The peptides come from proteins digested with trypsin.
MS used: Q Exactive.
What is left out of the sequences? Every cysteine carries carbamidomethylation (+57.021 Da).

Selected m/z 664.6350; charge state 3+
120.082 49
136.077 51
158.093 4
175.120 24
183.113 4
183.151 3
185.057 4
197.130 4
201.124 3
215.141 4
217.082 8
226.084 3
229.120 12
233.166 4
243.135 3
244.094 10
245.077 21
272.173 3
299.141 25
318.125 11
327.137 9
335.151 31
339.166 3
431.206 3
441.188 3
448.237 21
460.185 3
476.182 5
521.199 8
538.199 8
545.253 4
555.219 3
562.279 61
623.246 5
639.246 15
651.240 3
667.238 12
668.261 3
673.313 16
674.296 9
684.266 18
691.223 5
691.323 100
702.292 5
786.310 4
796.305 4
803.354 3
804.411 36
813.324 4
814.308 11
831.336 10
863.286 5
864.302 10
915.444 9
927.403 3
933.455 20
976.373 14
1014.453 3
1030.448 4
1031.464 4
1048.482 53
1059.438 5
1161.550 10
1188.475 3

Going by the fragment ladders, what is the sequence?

The precursor's neutral mass is 1990.883 Da, given m/z 664.6350 and charge 3+.

From a start of water plus a proton (19.018), the y ions read from the C-terminal end:
y1 175.120: +156.102 = R
y2 335.151: +160.031 = C(+57.02)
y3 448.237: +113.086 = L/I
y4 562.279: +114.042 = N
y5 691.323: +129.044 = E
y6 804.411: +113.088 = L/I
y7 933.455: +129.044 = E
y8 1048.482: +115.027 = D
y9 1161.550: +113.068 = L/I
Going from the last y ion to the whole peptide (MH+): 830.34 = a gap, left open

The b ions, taken from the N-terminus, build up from a proton (1.007):
b2 327.137: +326.130 = perhaps Y + Y
b? 441.188: +114.051 = perhaps N, or G + G
b? 555.219: +114.031 = N
b? 684.266: +129.047 = E
b? 831.336: +147.070 = F
b? 1059.438: +228.102 = a gap consistent with D + L/I, or E + V, or M + P, or N + N
b? 1188.475: +129.037 = E

Putting the steps together: (326.130 Da)(114.051 Da)NEFLDELENLCR. This is not a full sequence. Any L could be I.

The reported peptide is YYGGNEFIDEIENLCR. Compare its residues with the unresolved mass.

YY accounts for the 326.130 gap (calc. 326.127).
GG accounts for the 114.051 gap (calc. 114.043).
The whole peptide comes to 1990.873 Da, against 1990.883 measured.

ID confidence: 99%
Peaks accounted for:
ion	m/z
imm. F	120.082
imm. Y	136.077
y1-NH3	158.093
y1	175.120
int ID-CO	201.124
int EI-CO	215.141
int DE-CO	217.082
int NE-H2O	226.084
int ID	229.120
int EI	243.135
int NE	244.094
int DE	245.077
a2	299.141
y2-NH3	318.125
b2	327.137
y2	335.151
y3-NH3	431.206
b4	441.188
y3	448.237
b5-NH3	538.199
y4-NH3	545.253
b5	555.219
y4	562.279
b6-NH3	667.238
y5-H2O	673.313
y5-NH3	674.296
b6	684.266
y5	691.323
y6	804.411
b7-H2O	813.324
b7-NH3	814.308
b7	831.336
y7-H2O	915.444
b8-NH3	927.403
y7	933.455
y8-H2O	1030.448
y8-NH3	1031.464
y8	1048.482
b9	1059.438
y9	1161.550
b10	1188.475